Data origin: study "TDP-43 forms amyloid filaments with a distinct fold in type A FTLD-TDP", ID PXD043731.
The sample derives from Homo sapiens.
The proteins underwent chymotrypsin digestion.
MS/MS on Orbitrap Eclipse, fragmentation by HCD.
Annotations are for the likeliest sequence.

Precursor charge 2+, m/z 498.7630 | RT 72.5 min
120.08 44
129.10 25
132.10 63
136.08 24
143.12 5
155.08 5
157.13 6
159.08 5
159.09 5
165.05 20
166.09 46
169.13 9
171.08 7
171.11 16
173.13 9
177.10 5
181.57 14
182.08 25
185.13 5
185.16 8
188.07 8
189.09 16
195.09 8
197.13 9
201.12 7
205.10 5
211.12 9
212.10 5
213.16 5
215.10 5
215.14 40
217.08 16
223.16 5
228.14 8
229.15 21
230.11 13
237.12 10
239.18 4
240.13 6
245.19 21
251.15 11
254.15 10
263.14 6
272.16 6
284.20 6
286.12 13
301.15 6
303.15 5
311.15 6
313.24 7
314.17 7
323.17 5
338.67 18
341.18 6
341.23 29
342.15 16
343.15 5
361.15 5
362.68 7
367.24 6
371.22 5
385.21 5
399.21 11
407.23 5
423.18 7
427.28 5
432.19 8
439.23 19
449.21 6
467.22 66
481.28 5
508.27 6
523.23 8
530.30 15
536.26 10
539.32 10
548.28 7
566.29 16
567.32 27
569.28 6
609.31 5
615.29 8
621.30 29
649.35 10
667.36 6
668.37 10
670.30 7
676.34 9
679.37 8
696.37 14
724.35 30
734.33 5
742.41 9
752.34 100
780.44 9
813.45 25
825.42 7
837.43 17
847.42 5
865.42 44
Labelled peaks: 132.10 is y1 | 245.19 is y2 | 530.30 is y5 | 667.36 is y6 | 780.44 is y7 | 217.08 is b2 | 467.22 is b4 | 621.30 is b6 | 311.15 is b6^2 | 752.34 is b7 | 865.42 is b8 | 449.21 is b4-18 | 734.33 is b7-18 | 847.42 is b8-18 | 189.09 is a2 | 439.23 is a4 | 724.35 is a7 | 837.43 is a8 | 286.12 is PGM internal | 423.18 is HPGM internal
Ranked matches:
* SEIHPGMLL | 0.99
PTMs: none
Molecular formula: C44H73N11O13S
Precursor error: +0.4 ppm
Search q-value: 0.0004
Protein match: Protein RRP5 homolog (PDCD11, Q14690)
Residues: 724-732
Taxon: Homo sapiens
Observed mass: 995.511 Da
Residues the ladder does not order: S1-E2, P5-G6
Another precursor seems to contribute: ARLPEEEFGHFY/3 at m/z 498.91, with 182.08 is y1 | 228.14 is b2 | 341.23 is b3 | 523.23 is y4 | 567.32 is b5 | 670.30 is y5 | 696.37 is b6